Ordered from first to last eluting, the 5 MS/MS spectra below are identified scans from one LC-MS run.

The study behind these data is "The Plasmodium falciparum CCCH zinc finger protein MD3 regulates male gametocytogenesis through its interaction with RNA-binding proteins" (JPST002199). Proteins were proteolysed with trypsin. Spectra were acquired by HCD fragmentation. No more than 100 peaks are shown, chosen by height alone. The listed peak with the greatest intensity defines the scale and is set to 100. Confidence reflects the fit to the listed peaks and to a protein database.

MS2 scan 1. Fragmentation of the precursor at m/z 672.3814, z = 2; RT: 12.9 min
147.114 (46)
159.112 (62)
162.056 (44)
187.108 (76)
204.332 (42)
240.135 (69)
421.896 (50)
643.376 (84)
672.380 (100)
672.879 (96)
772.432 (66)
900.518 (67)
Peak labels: 147.114 [y1 +K]; 643.376 [y7]; 772.432 [y8 +E]; 900.518 [y9 +K]; 187.108 [b2 +SV]; 159.112 [a2]; 672.380 [parent^2]; 672.879 [parent^2 13C]
Best candidate: SVEKKEPGAVTAK
Confidence: fairly high
Close rivals: none
PTMs: none
Mass error: +1.9 ppm

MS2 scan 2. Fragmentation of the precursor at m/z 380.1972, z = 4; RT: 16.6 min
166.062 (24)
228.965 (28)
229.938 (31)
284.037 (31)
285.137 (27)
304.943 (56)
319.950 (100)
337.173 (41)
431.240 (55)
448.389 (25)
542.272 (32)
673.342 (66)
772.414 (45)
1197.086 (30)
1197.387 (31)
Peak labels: 431.240 [y3 +HFK]; 673.342 [y5 +NQ]; 337.173 [y5^2]; 772.414 [y6 +V]; 542.272 [y4-17]
Best candidate: TSKESNVVNQHFK
Confidence: fairly high
Close rivals: none
PTMs: none
Mass error: -2.4 ppm

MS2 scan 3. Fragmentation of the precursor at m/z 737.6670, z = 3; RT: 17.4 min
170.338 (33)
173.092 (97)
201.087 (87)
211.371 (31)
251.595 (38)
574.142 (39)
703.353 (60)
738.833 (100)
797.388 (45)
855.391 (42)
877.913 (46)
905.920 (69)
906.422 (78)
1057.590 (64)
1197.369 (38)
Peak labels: 1057.590 [y9]; 703.353 [y12^2 +GMC(+57.02)]; 797.388 [y14^2 +ST]; 905.920 [y16^2 +GC(+57.02)]; 201.087 [b2 +EA]; 173.092 [a2]; 906.422 [y16^2 13C]
Best candidate: EAAEGC(+57.02)STGMC(+57.02)PLKNNDTKK
Confidence: fairly high
Close rivals: none
PTMs: carbamidomethylation on C6 and carbamidomethylation on C11
Mass error: +1.2 ppm

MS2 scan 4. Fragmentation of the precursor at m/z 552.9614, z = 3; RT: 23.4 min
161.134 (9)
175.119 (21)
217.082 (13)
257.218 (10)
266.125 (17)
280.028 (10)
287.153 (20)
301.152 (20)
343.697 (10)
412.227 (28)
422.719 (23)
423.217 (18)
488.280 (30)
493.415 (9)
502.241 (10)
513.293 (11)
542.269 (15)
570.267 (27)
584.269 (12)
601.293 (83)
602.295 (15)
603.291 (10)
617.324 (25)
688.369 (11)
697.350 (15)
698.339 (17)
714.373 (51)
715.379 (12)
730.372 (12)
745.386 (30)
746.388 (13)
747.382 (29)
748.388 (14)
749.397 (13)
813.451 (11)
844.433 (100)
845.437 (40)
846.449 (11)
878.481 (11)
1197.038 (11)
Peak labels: 412.227 [y3 +HQK]; 747.382 [y6 +STF]; 844.433 [y7 +P]; 422.719 [y7^2]; 301.152 [b3 +GDK]; 601.293 [b6 +SNV]; 714.373 [b7 +L]; 813.451 [b8 +V]; 542.269 [y4-17]; 584.269 [b6-17]; 697.350 [b7-17]; 266.125 [internal HQ]; 570.267 [internal PSTFH]; 423.217 [y7^2 13C]; 602.295 [b6 13C]; 715.379 [b7 13C]; 748.388 [y6 13C]; 749.397 [y6 13C2]; 845.437 [y7 13C]
Best candidate: GDKSNVLVPSTFHQK
Confidence: fairly high
Close rivals: none
PTMs: none
Mass error: -0.5 ppm

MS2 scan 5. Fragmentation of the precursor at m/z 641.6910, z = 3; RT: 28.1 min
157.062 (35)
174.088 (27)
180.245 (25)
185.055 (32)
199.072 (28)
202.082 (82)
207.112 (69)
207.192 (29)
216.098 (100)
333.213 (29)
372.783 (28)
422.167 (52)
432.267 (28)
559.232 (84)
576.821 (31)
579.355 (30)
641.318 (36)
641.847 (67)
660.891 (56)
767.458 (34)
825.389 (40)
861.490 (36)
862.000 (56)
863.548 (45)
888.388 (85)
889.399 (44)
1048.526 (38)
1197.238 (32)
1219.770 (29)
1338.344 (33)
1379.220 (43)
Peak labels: 333.213 [y3 +SVK]; 579.355 [y5 +VF]; 863.548 [y8 +GKV]; 432.267 [y8^2]; 660.891 [y12^2]; 767.458 [y14^2 +NV]; 861.490 [y16^2 +ST]; 202.082 [b2 +SN]; 185.055 [b2-17]; 174.088 [a2]
Best candidate: SNSTNVTLKDGKVVFSVK
Confidence: fairly high
Close rivals: none
PTMs: none
Mass error: +2.0 ppm